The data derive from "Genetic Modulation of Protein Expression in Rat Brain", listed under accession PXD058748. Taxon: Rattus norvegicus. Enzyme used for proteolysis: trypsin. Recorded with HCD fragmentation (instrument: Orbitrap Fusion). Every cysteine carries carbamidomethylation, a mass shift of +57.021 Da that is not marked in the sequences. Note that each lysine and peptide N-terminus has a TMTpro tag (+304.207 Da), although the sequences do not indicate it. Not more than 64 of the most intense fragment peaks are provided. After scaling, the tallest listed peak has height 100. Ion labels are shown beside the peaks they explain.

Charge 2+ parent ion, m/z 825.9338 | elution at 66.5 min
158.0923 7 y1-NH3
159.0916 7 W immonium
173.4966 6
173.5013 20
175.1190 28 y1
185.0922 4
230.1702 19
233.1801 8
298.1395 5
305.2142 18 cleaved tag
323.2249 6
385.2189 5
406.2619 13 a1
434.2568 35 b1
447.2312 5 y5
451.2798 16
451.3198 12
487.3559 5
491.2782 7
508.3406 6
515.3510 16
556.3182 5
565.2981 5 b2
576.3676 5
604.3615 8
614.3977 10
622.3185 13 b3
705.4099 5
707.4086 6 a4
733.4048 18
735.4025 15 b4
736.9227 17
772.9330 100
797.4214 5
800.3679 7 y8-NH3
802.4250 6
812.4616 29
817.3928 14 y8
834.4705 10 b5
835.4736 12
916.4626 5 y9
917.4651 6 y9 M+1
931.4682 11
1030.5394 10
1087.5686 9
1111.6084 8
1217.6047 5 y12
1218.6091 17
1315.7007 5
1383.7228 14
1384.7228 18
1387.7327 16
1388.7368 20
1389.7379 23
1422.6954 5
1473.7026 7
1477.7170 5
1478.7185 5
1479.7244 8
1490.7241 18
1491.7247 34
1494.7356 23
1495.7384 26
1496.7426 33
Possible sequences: {"EMGIVPSWGGASR": "99%"}
Modifications: only the fixed ones
Elemental formula: C66[13C]7H116N18[15N]2O21S
Monoisotopic mass: 1649.8520 Da
Precursor error: +0.6 ppm
Explained intensity: 23%
Cleavages seen: 7 of 12
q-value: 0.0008
From protein: Ethylmalonyl-CoA decarboxylase (Echdc1, Q6AYG5)
Protein positions: 178-190
Species: Rattus norvegicus
Precursor neutral mass: 1649.853 Da
Residues whose order the peaks leave open: P6-W8, G9-S12